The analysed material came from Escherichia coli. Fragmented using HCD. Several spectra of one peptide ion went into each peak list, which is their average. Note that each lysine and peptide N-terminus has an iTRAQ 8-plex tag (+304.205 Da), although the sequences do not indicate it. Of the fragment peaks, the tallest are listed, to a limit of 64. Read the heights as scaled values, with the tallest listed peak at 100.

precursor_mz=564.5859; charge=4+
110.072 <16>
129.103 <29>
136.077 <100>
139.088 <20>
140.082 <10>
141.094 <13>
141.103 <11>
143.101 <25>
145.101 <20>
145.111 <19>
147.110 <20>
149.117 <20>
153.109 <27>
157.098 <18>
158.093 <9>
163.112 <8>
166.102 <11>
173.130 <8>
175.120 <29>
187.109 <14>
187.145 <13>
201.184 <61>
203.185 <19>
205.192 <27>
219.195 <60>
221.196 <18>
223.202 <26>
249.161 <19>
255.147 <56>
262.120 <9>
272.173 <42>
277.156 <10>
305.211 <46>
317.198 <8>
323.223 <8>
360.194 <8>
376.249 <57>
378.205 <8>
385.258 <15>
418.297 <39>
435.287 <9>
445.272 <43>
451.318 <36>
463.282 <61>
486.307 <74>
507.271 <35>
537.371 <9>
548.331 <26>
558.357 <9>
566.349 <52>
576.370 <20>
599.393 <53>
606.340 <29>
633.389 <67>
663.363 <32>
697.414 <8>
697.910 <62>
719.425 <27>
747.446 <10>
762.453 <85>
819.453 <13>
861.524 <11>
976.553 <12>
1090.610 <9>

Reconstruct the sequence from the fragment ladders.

Precursor m/z 564.5859 at 4+ works out to 2254.314 Da neutral mass.

For the y series, read from the C-terminus and start from water plus a proton (19.018):
y1 175.120: +156.102 = R
y2 272.173: +97.053 = P
y3 385.258: +113.085 = L/I
y4 486.307: +101.049 = T
y5 599.393: +113.086 = L/I
y6 762.453: +163.060 = Y
y7 861.524: +99.071 = V
y8 976.553: +115.029 = D
From the end of the y ladder to the whole peptide (MH+): 1278.77 = a gap of unknown composition

The b ions, taken from the N-terminus, build up from a proton (1.007):
b1 376.249: +375.242 = A with the terminal +304.21
b2 463.282: +87.033 = S
b3 576.370: +113.088 = L/I
b4 633.389: +57.019 = G

Joining the ladders at b 633.389 and y 976.553: 646.39 = a gap of unknown composition

Sequence with mass gaps: ASLG(646.39 Da)DVYLTLPR. L is written for L/I.

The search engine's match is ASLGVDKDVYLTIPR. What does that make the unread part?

The gap of 646.39 is VDK[iTRAQ8plex], calculated 646.396.
Whole peptide: calculated 2254.315 Da, measured 2254.314.

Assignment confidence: 0.99
Marked peaks: 175.12 = y1 +R; 272.17 = y2 +P; 385.26 = y3 +I; 486.31 = y4 +T; 599.39 = y5 +L; 762.45 = y6 +Y; 861.52 = y7 +V; 976.55 = y8 +D; 376.25 = b1 +A; 463.28 = b2 +S; 576.37 = b3 +L; 633.39 = b4 +G; 697.91 = b8++; 747.45 = b9++ +V; 158.09 = y1-NH3; 255.15 = y2-NH3; 445.27 = b2-H2O; 558.36 = b3-H2O; 435.29 = a2; 129.10 = int(GV-CO); 157.10 = int(GV); 249.16 = int(YL-CO); 277.16 = int(YL); 360.19 = int(YLT-H2O); 378.21 = int(YLT); 548.33 = int(DK); 663.36 = int(DKD); 136.08 = imm. Y; 305.21 = tag ion